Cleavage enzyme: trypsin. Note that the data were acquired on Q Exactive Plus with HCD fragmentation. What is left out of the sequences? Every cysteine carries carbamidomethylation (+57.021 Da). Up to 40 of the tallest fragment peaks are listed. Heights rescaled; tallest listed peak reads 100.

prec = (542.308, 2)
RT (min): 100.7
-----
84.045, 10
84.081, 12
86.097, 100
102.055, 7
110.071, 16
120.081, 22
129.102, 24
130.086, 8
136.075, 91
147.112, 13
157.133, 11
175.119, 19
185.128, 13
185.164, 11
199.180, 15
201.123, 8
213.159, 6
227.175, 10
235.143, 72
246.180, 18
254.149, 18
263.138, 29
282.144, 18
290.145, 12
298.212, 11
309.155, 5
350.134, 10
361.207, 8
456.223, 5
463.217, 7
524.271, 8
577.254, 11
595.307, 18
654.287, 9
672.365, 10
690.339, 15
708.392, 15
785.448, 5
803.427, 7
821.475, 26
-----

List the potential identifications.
{"YVLLAYDVK": "99%"}

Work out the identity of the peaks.
86.097: immonium L/I
136.075: immonium Y
235.143: a2
263.138: b2
821.475: y7
129.102: y1-H2O
246.180: y2
595.307: y5
199.180: int(LL-CO)
708.392: y6
147.112: y1
185.128: int(LA)
84.081: immonium K-NH3
185.164: int(VL-CO)
157.133: int(LA-CO)
298.212: int(LLA)
227.175: int(LL)
350.134: int(AYD)
361.207: y3
130.086: y1-NH3
524.271: y4
463.217: int(LAYD)
213.159: int(VL)